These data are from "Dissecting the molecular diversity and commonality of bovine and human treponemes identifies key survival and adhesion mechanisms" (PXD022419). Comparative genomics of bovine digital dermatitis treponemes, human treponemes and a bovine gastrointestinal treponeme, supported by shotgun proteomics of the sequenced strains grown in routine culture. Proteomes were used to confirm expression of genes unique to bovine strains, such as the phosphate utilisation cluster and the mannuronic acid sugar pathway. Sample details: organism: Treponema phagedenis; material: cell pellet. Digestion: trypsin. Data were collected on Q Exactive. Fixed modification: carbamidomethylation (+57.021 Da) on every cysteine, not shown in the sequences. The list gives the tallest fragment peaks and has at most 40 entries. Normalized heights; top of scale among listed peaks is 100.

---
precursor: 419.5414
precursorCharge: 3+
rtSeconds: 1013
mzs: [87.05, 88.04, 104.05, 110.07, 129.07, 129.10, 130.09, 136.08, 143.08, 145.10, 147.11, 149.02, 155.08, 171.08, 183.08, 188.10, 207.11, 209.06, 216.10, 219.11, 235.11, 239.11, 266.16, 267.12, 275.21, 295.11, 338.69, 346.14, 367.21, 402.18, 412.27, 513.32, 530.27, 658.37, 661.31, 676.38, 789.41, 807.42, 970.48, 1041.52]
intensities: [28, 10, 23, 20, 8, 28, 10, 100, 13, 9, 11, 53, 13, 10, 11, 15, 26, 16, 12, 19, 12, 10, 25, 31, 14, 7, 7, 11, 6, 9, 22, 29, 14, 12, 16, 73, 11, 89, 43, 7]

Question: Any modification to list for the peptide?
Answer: The answer is no.

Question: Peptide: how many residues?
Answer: Its length is 10 residues.

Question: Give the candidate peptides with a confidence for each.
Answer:
  NTAYMYTHKK, high

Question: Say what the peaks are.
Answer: 87.05 is a1; 104.05 is imm. M; 110.07 is imm. H; 129.10 is y1-H2O; 130.09 is y1-NH3; 136.08 is imm. Y; 147.11 is y1; 188.10 is a2; 207.11 is int. AY-CO; 216.10 is b2; 235.11 is int. AY; 239.11 is int. TH; 266.16 is int. HK; 267.12 is int. YM-CO; 275.21 is y2; 295.11 is int. YM; 338.69 is y5++; 367.21 is int. THK; 402.18 is int. YTH; 412.27 is y3; 513.32 is y4; 530.27 is int. YTHK; 658.37 is y5-H2O; 676.38 is y5; 789.41 is y6-H2O; 807.42 is y6; 970.48 is y7; 1041.52 is y8

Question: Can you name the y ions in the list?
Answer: y1, y2, y3, y4, y5, y6, y7 and y8.

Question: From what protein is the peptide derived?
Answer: Oxidoreductase, short chain dehydrogenase/reductase family protein (FUT82_04375, A0A0B7GW07, Treponema phagedenis), residues 169 to 178.

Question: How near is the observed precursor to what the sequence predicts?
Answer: The deviation from the calculated m/z of 419.5413 is +0.3 ppm.